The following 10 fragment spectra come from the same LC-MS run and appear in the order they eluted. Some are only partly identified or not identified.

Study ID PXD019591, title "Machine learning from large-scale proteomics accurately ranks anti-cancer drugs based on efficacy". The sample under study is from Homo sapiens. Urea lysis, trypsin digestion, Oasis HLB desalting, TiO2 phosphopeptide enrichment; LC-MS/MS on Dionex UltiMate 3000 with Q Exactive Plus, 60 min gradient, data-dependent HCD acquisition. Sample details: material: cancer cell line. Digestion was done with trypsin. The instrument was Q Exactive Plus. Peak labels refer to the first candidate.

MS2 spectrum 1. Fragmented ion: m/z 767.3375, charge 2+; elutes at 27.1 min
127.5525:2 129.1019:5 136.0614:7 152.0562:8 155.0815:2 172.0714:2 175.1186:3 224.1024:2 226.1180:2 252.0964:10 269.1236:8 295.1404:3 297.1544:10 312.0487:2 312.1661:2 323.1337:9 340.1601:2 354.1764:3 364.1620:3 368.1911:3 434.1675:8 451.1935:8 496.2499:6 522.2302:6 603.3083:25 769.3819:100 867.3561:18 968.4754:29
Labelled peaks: 175.1186 = y1, 603.3083 = y5, 867.3561 = y7, 172.0714 = b2, 269.1236 = b3, 340.1601 = b4, 769.3819 = y7-H3PO4, 968.4754 = y9-H3PO4, 252.0964 = b3-NH3, 323.1337 = b4-NH3, 451.1935 = b5-NH3, 522.2302 = b6-NH3, 312.1661 = a4, 155.0815 = internal GP, 226.1180 = internal QP, 297.1544 = internal PAQ, 354.1764 = internal GPAQ, 368.1911 = internal PAQA, 496.2499 = internal PAQAQ
Peptide call: NGPAQAQPS(+79.97)PTTER
Posterior probability: 0.98
Other candidates: none close
Modified residues: phosphorylation on S9; Explained intensity: 86%; Bond coverage: 6 of 13; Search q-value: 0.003; Precursor neutral mass: 1532.660 Da; Specificity: one end was not made by the enzyme

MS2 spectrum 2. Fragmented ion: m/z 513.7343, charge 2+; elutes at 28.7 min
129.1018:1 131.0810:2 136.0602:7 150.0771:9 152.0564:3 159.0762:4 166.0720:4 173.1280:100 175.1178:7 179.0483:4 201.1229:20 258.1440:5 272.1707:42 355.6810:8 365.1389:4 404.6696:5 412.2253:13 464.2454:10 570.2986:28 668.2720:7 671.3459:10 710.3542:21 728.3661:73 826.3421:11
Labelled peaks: 175.1178 = y1, 272.1707 = y2, 668.2720 = y6, 826.3421 = y8, 201.1229 = b2, 258.1440 = b3, 412.2253 = y4-H3PO4, 671.3459 = y7-H3PO4, 728.3661 = y8-H3PO4, 404.6696 = y8-H2O^2, 173.1280 = a2, 131.0810 = internal GT-CO, 159.0762 = internal GT
Peptide call: SLGTGTAS(+79.97)PR
Posterior probability: 0.98
Other candidates: none close
Modified residues: phosphorylation on S8; Explained intensity: 75%; Bond coverage: 5 of 9; Precursor neutral mass: 1025.454 Da; Specificity: one end was not made by the enzyme

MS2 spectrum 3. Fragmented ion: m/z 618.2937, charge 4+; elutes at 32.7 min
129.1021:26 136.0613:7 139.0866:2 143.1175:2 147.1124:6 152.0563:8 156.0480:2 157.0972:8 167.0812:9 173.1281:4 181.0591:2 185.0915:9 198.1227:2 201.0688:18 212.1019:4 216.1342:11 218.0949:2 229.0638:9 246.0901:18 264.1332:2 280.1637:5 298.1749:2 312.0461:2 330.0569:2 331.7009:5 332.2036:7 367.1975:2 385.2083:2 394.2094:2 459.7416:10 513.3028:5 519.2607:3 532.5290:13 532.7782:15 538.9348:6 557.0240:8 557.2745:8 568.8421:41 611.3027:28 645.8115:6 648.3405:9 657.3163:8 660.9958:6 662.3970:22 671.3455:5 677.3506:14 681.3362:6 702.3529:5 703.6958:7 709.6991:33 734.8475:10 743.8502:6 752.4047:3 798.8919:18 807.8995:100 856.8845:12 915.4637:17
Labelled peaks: 147.1124 = y1, 657.3163 = y7, 519.2607 = y10^2, 611.3027 = y12^2, 856.8845 = y16^2, 557.0240 = y21^4, 246.0901 = b2, 129.1021 = y1-H2O, 645.8115 = y13-H3PO4^2, 702.3529 = y14-H3PO4^2, 807.8995 = y16-H3PO4^2, 915.4637 = y18-H3PO4^2, 229.0638 = b2-NH3, 532.7782 = b10-H2O^2, 218.0949 = a2, 212.1019 = internal PGG, 280.1637 = internal PSL-H2O, 298.1749 = internal PSL, 385.2083 = internal PSLS, 513.3028 = internal PSLSK, 557.2745 = y21^4 13C
Peptide call: MNPSLSKPNIS(+79.97)PSHSRPPGGSDK
Posterior probability: 0.90
Other candidates: none close
Modified residues: phosphorylation on S11; Explained intensity: 48%; Bond coverage: 6 of 22; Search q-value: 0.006; Precursor neutral mass: 2469.146 Da; Specificity: one end was not made by the enzyme

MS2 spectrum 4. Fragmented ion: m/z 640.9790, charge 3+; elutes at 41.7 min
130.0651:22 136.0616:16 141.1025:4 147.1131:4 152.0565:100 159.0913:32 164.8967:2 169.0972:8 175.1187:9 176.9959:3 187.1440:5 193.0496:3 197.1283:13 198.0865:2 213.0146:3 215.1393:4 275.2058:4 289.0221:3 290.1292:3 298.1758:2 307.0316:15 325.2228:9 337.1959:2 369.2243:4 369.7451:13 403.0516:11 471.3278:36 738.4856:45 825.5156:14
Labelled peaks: 147.1131 = y1, 275.2058 = y2, 471.3278 = y4, 738.4856 = y7, 369.7451 = y7^2, 825.5156 = y8, 198.0865 = b2-H2O, 325.2228 = internal PVK, 159.0913 = imm(W)
Peptide call: QSQS(+79.97)PSTNWSPAVPVKK
Posterior probability: 0.65
Other candidates: QS(+79.97)QSPSTNWSPAVPVKK (confidence 0.10); QSQSPS(+79.97)TNWSPAVPVKK (confidence 0.10)
Same sequence; the site is what is uncertain.
Precursor neutral mass: 1919.915 Da

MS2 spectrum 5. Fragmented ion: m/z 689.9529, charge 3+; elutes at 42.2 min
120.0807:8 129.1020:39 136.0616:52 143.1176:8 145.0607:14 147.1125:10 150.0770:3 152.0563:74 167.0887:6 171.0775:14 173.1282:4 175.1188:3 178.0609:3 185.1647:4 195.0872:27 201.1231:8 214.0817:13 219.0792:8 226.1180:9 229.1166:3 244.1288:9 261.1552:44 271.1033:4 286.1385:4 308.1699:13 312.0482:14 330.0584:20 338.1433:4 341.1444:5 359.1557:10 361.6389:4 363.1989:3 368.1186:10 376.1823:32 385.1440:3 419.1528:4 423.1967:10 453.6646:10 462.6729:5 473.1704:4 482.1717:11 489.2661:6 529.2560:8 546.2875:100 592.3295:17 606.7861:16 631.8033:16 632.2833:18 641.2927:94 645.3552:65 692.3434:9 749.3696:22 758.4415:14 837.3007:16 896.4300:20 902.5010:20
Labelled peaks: 147.1125 = y1, 261.1552 = y2, 376.1823 = y3, 489.2661 = y4, 546.2875 = y5, 645.3552 = y6, 758.4415 = y7, 902.5010 = y9, 195.0872 = b2, 308.1699 = b3, 423.1967 = b4, 129.1020 = y1-H2O, 244.1288 = y2-NH3, 359.1557 = y3-NH3, 529.2560 = y5-NH3, 361.6389 = b7-H3PO4^2, 837.3007 = b8-H3PO4, 419.1528 = b8-H3PO4^2, 462.6729 = b9-H3PO4^2, 145.0607 = internal SG, 173.1282 = internal SL-CO, 201.1231 = internal SL, 229.1166 = internal LD, 286.1385 = internal GID
Peptide call: GHLDS(+79.97)DDDSGSGSLVGIDNK
Posterior probability: 0.95
Other candidates: none close
Modified residues: phosphorylation on S5; Explained intensity: 48%; Bond coverage: 11 of 19; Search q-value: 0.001; Precursor neutral mass: 2066.837 Da; Specificity: one end was not made by the enzyme

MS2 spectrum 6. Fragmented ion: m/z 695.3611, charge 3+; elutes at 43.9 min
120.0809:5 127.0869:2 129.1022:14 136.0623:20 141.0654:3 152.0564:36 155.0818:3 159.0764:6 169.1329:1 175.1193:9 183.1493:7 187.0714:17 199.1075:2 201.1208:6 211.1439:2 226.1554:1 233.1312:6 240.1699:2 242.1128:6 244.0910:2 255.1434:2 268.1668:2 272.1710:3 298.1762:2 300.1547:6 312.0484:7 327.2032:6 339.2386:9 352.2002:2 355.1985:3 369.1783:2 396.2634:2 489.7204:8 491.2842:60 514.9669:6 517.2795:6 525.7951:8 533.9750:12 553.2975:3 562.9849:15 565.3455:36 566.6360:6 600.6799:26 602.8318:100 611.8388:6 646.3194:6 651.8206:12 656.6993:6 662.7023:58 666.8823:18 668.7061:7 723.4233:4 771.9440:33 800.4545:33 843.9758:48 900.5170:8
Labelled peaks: 175.1193 = y1, 272.1710 = y2, 565.3455 = y5, 491.2842 = y8^2, 651.8206 = y11^2, 187.0714 = b2, 300.1547 = b3, 255.1434 = y2-NH3, 525.7951 = y9-H3PO4^2, 602.8318 = y11-H3PO4^2, 666.8823 = y12-H3PO4^2, 723.4233 = y13-H3PO4^2, 771.9440 = y14-H3PO4^2, 800.4545 = y15-H3PO4^2, 843.9758 = y16-H3PO4^2, 900.5170 = y17-H3PO4^2, 369.1783 = b4-H2O, 159.0764 = a2, 662.7023 = parent-H3PO4^3, 127.0869 = internal GP-CO, 155.0818 = internal GP, 183.1493 = internal PL-CO, 211.1439 = internal PL, 226.1554 = internal KP, 242.1128 = internal SGP, 268.1668 = internal GPL, 339.2386 = internal PLK, 355.1985 = internal LSGP, 396.2634 = internal GPLK
Peptide call: GELSGPLKPGS(+79.97)PYRPPVPR
Posterior probability: 0.99
Other candidates: none close
Modified residues: phosphorylation on S11; Explained intensity: 69%; Bond coverage: 7 of 18; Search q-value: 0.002; Precursor neutral mass: 2083.061 Da; Specificity: one end was not made by the enzyme

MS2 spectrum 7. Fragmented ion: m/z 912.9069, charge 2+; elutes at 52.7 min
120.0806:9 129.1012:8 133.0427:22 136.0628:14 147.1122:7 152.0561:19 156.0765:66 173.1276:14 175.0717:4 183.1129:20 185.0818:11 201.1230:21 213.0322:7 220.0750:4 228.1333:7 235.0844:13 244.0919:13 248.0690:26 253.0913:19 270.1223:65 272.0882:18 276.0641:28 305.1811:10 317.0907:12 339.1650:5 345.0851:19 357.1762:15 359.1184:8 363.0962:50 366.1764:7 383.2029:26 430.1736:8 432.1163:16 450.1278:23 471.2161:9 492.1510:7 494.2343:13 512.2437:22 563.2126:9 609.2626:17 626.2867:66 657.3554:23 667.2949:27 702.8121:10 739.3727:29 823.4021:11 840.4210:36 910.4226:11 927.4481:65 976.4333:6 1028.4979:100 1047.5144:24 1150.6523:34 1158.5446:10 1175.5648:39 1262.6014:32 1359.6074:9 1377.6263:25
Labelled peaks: 156.0765 = y1, 270.1223 = y2, 383.2029 = y3, 512.2437 = y4, 626.2867 = y5, 739.3727 = y6, 840.4210 = y7, 927.4481 = y8, 1028.4979 = y9, 1175.5648 = y10, 1262.6014 = y11, 1377.6263 = y12, 201.1230 = b2, 563.2126 = b5, 253.0913 = y2-NH3, 366.1764 = y3-NH3, 494.2343 = y4-H2O, 609.2626 = y5-NH3, 910.4226 = y8-NH3, 1158.5446 = y10-NH3, 1359.6074 = y12-H2O, 183.1129 = b2-H2O, 430.1736 = b4-H2O, 173.1276 = a2, 175.0717 = internal SS, 220.0750 = internal SC(+57.02)-CO, 228.1333 = internal IN, 244.0919 = internal NE, 248.0690 = internal SC(+57.02), 276.0641 = internal C(+57.02)D, 339.1650 = internal INE-H2O, 345.0851 = internal SC(+57.02)D-H2O, 357.1762 = internal INE, 363.0962 = internal SC(+57.02)D, 450.1278 = internal SSC(+57.02)D, 471.2161 = internal NELN, 120.0806 = imm(F), 133.0427 = imm(C(cam))
Peptide call: LSSC(+57.02)DSFTSTINELNH
Posterior probability: 0.99
Other candidates: none close
Modified residues: carbamidomethylation on C4; Explained intensity: 77%; Bond coverage: 13 of 15; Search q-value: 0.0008; Precursor neutral mass: 1823.799 Da; Specificity: one end was not made by the enzyme

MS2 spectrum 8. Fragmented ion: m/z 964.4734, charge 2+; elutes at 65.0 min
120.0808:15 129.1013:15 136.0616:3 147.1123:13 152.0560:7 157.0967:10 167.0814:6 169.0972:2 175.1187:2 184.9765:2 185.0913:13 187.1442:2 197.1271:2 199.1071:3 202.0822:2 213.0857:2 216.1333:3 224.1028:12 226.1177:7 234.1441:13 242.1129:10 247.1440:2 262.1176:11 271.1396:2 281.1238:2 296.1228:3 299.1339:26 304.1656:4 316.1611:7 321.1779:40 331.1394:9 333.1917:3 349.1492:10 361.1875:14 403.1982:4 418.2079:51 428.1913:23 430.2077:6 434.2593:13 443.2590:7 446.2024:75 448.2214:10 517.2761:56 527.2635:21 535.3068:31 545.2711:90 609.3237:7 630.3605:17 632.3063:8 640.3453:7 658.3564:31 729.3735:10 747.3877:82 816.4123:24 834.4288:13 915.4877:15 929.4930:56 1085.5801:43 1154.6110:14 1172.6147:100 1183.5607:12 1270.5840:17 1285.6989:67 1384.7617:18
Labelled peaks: 147.1123 = y1, 234.1441 = y2, 321.1779 = y3, 434.2593 = y4, 535.3068 = y5, 747.3877 = y7, 1183.5607 = y11, 1270.5840 = y12, 185.0913 = b2, 242.1129 = b3, 299.1339 = b4, 446.2024 = b5, 545.2711 = b6, 658.3564 = b7, 129.1013 = y1-H2O, 216.1333 = y2-H2O, 729.3735 = y7-H2O, 816.4123 = y8-H3PO4, 929.4930 = y9-H3PO4, 1085.5801 = y11-H3PO4, 1172.6147 = y12-H3PO4, 1285.6989 = y13-H3PO4, 1384.7617 = y14-H3PO4, 167.0814 = b2-H2O, 224.1028 = b3-H2O, 281.1238 = b4-H2O, 428.1913 = b5-H2O, 527.2635 = b6-H2O, 640.3453 = b7-H2O, 157.0967 = a2, 271.1396 = a4, 418.2079 = a5, 517.2761 = a6, 630.3605 = a7, 915.4877 = parent-H3PO4^2, 202.0822 = internal SGG, 213.0857 = internal PD, 247.1440 = internal FV, 262.1176 = internal GGF, 304.1656 = internal GFV, 349.1492 = internal SGGF, 361.1875 = internal GGFV, 120.0808 = imm(F)
Peptide call: PSGGFVISGVLS(+79.97)PDTISSK
Posterior probability: 0.99
Other candidates: none close
Modified residues: phosphorylation on S12; Explained intensity: 90%; Bond coverage: 13 of 18; Precursor neutral mass: 1926.932 Da

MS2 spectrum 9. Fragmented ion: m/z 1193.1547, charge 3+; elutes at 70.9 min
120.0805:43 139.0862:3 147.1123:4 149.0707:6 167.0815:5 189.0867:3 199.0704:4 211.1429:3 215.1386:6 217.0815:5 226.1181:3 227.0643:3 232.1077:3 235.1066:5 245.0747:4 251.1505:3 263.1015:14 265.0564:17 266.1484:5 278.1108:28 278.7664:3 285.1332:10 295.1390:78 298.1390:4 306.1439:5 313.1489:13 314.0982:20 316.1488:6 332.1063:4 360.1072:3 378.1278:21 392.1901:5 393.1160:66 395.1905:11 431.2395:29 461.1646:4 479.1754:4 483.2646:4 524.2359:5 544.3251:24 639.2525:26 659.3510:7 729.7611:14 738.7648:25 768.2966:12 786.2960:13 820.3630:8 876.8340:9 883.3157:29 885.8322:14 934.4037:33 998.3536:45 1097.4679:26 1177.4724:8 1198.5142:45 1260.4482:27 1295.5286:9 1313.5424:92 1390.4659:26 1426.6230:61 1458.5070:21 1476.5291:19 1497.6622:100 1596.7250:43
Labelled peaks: 147.1123 = y1, 431.2395 = y3, 544.3251 = y4, 659.3510 = y5, 934.4037 = y7, 1097.4679 = y8, 313.1489 = b3, 1295.5286 = y10-H3PO4, 167.0815 = b2-H2O, 295.1390 = b3-H2O, 392.1901 = b4-H2O, 1177.4724 = b11-H2O, 266.1484 = internal PPA, 298.1390 = internal PAE, 314.0982 = internal DDT-H2O, 332.1063 = internal DDT, 378.1278 = internal DDF, 395.1905 = internal PPAE, 479.1754 = internal FDDT, 524.2359 = internal PPAEE, 120.0805 = imm(F)
Peptide call: SPQPPAEEDEDDFDDTLVAIDT(+79.97)YN(+0.98)C(+57.02)DLHFK
Posterior probability: 0.75
Other candidates: S(+79.97)PQPPAEEDEDDFDDTLVAIDTYNC(+57.02)DLHFK as its M+1 isotope (confidence 0.10)
Precursor neutral mass: 3576.442 Da

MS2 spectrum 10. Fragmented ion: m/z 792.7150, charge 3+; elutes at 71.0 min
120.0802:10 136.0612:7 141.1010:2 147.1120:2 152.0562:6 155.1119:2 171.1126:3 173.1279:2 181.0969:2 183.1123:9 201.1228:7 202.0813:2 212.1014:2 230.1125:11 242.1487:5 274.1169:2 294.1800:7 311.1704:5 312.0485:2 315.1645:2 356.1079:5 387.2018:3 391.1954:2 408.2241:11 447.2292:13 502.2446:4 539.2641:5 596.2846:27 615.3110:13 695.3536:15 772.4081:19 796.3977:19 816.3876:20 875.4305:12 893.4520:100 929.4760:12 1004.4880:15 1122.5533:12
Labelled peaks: 147.1120 = y1, 294.1800 = y2, 408.2241 = y3, 539.2641 = y4, 596.2846 = y5, 695.3536 = y6, 796.3977 = y7, 893.4520 = y8, 447.2292 = y8^2, 1122.5533 = y10, 391.1954 = y3-NH3, 1004.4880 = y9-NH3, 615.3110 = b6-H3PO4, 816.3876 = b8-H3PO4, 929.4760 = b9-H3PO4, 201.1228 = a2, 202.0813 = internal SN, 212.1014 = internal TQ-H2O, 230.1125 = internal TQ, 242.1487 = internal LQ, 315.1645 = internal LSN, 120.0802 = imm(F)
Peptide call: LDFGS(+79.97)LSNLQVTQPTVGMNFK
Posterior probability: 0.80
Other candidates: LDFGSLS(+79.97)NLQVTQPTVGMNFK (confidence 0.20)
Same sequence; the site is what is uncertain.
Precursor neutral mass: 2375.123 Da